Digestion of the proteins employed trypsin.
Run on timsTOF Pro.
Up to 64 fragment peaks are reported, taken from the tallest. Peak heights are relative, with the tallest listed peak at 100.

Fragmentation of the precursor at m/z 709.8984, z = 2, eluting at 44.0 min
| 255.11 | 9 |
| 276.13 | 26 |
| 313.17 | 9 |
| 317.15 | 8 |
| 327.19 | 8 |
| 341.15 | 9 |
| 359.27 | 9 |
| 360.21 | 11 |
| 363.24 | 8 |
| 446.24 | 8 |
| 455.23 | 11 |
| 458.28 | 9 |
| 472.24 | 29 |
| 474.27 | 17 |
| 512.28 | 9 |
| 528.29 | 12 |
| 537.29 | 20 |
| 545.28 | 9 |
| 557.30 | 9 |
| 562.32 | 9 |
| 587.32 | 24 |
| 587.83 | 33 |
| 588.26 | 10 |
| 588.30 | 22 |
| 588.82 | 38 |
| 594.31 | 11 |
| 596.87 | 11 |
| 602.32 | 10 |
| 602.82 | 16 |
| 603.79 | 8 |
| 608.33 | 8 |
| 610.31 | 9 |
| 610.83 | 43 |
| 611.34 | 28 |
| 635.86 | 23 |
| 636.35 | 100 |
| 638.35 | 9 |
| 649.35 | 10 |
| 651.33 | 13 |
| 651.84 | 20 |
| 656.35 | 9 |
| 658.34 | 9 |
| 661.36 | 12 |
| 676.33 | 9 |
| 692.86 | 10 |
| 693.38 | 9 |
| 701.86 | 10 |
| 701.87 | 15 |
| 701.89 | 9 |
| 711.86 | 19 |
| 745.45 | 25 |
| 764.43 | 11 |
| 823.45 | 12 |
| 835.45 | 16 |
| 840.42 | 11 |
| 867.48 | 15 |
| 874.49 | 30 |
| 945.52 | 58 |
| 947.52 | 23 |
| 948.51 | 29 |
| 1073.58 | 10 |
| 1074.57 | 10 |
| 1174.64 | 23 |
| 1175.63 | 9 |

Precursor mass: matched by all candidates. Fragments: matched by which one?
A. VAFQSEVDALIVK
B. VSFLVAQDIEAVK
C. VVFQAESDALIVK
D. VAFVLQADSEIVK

VVFQAESDALIVK, option C. Matched b and y ions by option: 2 for A, 0 for B, 8 for C and 1 for D.

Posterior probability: 99%
Annotated peaks: y3 = 359.27, y7 = 745.45, y8 = 874.49, y9 = 945.52, y10 = 1073.58, y10 2+ = 537.29, y11 2+ = 610.83, b4 = 474.27, y11-NH3 2+ = 602.32, y12-NH3 2+ = 651.84, b5-NH3 = 528.29, b6-H2O = 656.35, y10 iso1 = 1074.57